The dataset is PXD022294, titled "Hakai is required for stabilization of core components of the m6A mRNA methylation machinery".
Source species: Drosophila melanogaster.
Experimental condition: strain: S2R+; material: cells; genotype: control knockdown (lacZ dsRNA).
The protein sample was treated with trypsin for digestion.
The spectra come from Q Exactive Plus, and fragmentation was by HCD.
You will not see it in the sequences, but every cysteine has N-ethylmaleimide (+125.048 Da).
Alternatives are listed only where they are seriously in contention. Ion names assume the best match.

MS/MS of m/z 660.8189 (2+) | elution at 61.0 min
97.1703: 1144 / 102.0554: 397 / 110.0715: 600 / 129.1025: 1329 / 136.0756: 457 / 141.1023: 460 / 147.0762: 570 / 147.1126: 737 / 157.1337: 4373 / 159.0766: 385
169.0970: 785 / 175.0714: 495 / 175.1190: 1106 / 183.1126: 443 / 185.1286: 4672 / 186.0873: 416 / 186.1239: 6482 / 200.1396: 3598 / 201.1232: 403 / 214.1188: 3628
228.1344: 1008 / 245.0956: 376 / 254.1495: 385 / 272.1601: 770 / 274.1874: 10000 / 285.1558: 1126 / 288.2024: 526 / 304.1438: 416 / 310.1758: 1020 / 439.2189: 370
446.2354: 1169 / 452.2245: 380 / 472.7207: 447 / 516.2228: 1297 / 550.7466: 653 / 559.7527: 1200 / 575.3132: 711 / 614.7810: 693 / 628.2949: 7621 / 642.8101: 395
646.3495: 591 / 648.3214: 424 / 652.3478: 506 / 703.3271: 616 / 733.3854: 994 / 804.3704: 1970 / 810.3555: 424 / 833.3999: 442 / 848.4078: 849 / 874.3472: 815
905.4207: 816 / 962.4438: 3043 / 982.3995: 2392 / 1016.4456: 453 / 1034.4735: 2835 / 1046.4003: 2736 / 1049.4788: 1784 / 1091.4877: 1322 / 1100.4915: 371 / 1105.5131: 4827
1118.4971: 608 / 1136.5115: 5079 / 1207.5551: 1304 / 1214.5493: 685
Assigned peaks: y1 +K (147.1126), y2 +Y (310.1758), y3 +E (439.2189), y5 +TY (703.3271), y6 +T (804.3704), y7 +T (905.4207), y8 +G (962.4438), y9 +S (1049.4788), y10 +S (1136.5115), y11 +A (1207.5551), b2 +LA (185.1286), b3 +S (272.1601), y1-H2O (129.1025), y8-H2O++ (472.7207), y10-H2O (1118.4971), y10-H2O++ (559.7527), b3-H2O (254.1495), a2 (157.1337), Imm-E (102.0554), Imm-Y (136.0756)
Candidate: LASSGTTTYEYK
Assignment confidence: very strong, 99%
Mods: none
Elemental formula: C58H89N13O22
Calculated monoisotopic mass: 1319.6245 Da
Intensity explained: 32%
Bonds covered: 10 of 11
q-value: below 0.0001
From protein: Otefin (Ote, P20240)
Residues: 226-237
Measured neutral mass: 1319.623 Da
Residues the ladder does not order: T8-Y9
Likely interfering peptide: M[Oxidation]RPDWGDGDVR, charge 2, m/z 660.29; its peaks: y1 (175.1190), y2 (274.1874), b2 (304.1438), y4 (446.2354), b4 (516.2228), b7 (874.3472), y9 (1016.4456), b9 (1046.4003)